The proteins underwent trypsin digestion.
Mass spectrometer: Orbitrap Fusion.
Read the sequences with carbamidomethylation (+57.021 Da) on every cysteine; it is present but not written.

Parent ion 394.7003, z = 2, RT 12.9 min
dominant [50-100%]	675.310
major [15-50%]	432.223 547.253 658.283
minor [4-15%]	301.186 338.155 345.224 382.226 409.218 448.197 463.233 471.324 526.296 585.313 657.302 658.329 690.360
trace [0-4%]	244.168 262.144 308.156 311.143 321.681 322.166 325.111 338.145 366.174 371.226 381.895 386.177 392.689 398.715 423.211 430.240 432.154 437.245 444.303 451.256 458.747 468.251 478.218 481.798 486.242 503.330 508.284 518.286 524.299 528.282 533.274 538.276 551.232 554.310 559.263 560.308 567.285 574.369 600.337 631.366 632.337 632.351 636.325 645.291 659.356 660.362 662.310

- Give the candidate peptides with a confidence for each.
  1. IQDMGPK 98%

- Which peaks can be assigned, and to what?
  * 675.31 = y6+
* 547.25 = y5+
* 658.28 = y6-NH3+
* 432.22 = y4+
* 657.30 = y6-H2O+
* 301.19 = y3+
* 338.16 = y6++
* 244.17 = y2+
* 432.15 = internal QDMG

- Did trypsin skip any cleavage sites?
  Zero missed sites.